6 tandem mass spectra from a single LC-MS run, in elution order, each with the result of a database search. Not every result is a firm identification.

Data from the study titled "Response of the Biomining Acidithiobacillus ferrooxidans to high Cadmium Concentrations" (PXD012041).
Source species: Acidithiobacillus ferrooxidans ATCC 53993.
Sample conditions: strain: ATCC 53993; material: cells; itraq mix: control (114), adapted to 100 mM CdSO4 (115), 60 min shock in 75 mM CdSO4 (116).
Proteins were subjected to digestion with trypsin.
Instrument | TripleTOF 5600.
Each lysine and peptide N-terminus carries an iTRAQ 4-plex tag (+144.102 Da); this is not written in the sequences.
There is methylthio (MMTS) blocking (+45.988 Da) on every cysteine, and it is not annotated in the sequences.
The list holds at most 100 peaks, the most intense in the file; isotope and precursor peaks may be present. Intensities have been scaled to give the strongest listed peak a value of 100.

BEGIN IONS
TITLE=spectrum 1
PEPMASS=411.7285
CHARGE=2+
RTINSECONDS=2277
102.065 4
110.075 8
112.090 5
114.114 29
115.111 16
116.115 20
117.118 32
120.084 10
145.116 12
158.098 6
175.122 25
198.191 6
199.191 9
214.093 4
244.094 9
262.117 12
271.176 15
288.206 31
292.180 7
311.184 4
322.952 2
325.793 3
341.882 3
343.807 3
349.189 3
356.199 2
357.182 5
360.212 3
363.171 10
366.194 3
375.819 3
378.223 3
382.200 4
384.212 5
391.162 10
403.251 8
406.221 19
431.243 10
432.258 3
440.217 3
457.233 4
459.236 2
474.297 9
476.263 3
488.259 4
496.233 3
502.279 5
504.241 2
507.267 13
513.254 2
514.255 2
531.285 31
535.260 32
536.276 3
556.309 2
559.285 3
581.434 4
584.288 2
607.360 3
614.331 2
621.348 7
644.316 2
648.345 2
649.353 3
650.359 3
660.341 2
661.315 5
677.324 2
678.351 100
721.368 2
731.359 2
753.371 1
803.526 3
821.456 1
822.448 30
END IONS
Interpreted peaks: no ion series assigned
Top hit: no confident match

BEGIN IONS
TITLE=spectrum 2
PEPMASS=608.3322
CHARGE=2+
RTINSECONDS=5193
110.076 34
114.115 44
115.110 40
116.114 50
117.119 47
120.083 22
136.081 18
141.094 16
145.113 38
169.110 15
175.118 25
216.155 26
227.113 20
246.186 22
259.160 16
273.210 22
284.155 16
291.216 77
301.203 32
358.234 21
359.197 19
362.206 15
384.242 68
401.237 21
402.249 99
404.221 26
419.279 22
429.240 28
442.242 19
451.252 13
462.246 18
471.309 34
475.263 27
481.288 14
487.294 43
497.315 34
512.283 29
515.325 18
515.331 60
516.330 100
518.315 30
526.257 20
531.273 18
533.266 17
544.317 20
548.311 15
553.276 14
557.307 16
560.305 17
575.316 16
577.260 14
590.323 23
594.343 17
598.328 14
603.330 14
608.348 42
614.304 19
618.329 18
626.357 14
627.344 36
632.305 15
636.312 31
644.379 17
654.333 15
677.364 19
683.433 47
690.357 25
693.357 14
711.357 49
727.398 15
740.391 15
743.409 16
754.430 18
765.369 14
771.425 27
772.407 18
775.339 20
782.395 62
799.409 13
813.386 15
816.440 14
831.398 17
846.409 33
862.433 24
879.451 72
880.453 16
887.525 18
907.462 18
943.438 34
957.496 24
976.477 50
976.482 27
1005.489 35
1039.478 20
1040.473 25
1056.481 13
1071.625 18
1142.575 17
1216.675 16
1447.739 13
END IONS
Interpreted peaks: no ion series assigned
Top hit: unassigned

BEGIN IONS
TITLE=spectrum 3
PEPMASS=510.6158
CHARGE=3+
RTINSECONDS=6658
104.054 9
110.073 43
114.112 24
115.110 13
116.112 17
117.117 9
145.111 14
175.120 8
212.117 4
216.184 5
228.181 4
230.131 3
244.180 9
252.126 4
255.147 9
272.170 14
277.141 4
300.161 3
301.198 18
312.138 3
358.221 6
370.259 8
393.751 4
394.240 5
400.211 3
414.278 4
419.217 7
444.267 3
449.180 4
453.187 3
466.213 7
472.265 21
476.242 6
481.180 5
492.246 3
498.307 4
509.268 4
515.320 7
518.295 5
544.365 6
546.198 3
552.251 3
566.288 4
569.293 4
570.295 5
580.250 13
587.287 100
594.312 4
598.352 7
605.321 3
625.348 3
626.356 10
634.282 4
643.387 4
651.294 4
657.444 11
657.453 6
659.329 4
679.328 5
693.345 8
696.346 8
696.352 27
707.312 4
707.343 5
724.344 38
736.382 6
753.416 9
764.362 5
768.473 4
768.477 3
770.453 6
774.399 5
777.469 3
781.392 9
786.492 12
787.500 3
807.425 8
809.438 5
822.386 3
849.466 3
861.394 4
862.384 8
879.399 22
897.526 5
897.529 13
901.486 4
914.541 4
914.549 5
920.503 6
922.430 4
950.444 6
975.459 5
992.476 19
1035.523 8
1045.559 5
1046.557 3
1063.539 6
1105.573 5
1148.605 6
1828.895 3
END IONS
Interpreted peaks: no ion series assigned
Top hit: no confident match

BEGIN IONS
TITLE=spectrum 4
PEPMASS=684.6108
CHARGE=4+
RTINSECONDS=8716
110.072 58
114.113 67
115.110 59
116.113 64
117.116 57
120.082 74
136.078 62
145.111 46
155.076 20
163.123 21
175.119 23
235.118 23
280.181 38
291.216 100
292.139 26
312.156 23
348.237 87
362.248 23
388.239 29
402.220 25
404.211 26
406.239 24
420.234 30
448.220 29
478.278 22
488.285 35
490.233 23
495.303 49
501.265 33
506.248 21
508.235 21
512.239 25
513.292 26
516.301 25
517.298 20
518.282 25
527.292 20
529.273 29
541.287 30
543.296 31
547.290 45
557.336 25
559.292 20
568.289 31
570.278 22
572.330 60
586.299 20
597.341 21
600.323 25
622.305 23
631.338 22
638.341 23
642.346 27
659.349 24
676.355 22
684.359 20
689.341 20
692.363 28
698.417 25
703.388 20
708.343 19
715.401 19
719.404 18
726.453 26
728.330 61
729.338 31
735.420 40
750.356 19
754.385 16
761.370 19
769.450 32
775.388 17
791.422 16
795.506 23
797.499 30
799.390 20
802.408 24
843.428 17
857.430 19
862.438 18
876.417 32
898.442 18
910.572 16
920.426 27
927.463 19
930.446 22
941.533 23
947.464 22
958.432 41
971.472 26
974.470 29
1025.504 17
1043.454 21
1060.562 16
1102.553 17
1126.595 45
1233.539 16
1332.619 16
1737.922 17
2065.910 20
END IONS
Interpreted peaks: no ion series assigned
Top hit: no peptide assigned

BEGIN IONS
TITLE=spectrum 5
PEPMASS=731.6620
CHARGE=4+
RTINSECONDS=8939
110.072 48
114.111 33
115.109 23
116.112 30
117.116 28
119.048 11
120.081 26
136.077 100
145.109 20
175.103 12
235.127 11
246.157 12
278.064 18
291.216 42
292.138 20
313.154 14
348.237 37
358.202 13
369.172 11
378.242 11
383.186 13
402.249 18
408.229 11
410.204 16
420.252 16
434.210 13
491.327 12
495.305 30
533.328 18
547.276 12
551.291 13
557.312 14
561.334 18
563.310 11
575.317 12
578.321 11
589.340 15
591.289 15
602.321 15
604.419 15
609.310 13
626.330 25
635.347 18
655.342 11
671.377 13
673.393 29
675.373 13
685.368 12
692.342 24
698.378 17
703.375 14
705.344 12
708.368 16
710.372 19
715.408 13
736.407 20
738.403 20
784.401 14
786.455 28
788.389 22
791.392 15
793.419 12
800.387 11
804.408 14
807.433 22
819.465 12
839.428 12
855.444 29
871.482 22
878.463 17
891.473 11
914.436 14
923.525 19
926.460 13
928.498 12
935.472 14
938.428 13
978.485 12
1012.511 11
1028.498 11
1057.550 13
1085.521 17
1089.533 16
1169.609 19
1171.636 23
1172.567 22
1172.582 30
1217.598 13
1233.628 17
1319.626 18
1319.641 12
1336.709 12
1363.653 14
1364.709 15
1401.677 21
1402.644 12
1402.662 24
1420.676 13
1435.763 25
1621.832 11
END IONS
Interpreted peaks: no ion series assigned
Top hit: unknown

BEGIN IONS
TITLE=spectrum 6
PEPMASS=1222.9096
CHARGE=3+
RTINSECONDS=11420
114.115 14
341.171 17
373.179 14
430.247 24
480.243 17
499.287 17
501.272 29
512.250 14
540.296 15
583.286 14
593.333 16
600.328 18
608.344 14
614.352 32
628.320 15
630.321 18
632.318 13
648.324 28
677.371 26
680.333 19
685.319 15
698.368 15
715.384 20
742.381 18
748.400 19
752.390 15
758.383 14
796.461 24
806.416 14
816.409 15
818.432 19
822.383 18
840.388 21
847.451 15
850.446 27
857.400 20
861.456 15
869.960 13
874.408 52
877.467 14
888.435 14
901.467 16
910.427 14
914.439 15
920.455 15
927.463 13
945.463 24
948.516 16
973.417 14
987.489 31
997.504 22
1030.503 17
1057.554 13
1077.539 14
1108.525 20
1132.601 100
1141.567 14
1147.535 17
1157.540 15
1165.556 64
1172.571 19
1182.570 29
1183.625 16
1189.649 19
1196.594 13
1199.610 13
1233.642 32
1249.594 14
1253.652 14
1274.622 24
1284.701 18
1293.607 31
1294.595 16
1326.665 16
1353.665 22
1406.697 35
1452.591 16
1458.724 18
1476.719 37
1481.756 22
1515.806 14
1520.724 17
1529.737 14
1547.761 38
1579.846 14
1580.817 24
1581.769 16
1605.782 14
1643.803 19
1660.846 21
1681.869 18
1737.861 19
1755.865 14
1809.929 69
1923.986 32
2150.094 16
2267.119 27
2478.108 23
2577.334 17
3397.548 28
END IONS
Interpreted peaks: no ion series assigned
Top hit: no peptide assigned